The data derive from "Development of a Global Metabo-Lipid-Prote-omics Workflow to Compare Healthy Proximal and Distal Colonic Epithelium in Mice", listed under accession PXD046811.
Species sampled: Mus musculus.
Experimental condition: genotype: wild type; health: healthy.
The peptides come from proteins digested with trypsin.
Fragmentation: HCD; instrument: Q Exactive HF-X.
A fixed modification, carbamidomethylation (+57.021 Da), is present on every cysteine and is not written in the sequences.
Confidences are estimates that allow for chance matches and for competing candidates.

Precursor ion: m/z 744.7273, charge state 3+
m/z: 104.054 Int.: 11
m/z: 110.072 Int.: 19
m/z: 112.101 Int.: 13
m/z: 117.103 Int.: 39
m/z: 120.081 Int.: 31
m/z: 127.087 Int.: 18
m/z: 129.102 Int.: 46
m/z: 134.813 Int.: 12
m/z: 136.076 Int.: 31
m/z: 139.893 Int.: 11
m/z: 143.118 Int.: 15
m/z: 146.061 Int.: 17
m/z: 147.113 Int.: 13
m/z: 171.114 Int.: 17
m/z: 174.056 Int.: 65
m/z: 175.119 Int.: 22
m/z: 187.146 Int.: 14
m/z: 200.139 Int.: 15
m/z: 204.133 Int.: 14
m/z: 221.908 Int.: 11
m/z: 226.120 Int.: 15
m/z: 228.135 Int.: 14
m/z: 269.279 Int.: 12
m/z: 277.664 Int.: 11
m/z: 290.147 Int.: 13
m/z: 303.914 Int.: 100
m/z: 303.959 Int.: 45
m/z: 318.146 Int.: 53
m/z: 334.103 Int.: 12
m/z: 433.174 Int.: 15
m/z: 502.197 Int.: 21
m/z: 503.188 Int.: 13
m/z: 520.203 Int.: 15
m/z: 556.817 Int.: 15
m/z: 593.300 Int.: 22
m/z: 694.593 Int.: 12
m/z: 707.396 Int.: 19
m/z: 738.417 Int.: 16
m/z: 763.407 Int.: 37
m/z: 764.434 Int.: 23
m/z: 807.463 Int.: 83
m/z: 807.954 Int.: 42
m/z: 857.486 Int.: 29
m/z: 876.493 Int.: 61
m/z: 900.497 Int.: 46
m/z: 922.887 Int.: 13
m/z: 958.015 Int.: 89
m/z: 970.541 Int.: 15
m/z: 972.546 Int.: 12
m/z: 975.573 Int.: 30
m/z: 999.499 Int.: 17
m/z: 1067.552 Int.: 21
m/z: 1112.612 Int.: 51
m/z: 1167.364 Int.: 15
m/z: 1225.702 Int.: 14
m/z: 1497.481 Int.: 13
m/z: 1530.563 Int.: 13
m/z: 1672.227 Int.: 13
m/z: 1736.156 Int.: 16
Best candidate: VW(diox)DSVSLSTLHVLGLGVFDR
Chance of being right: 0.90
Competing matches: -
Modifications: dioxidation on W2
Calculated mass: 2231.1586 Da
Mass error: +0.6 ppm
Share of listed intensity explained: 47%
Bond coverage: 13 of 19
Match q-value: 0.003
Protein: Echinoderm microtubule-associated protein-like 2 (Eml2, Q7TNG5)
Taxon: Mus musculus
Neutral mass: 2231.160 Da
Order not fixed by the main ion series: V1-W2, S6-L7, S8-T9, G14-L15, G16-F18
Explained peaks: 175.119: y1, 290.147: y2, 593.300: y5, 763.407: y7, 876.493: y8, 975.573: y9, 1112.612: y10, 556.817: y10 2+, 1225.702: y11, 707.396: y13 2+, 807.463: y15 2+, 900.497: y17 2+, 958.015: y18 2+, 318.146: b2, 433.174: b3, 520.203: b4, 502.197: b4-H2O, 143.118: internal LG-CO, 171.114: internal LG, 228.135: internal GLG, 334.103: internal W(diox)D, 110.072: immonium H, 120.081: immonium F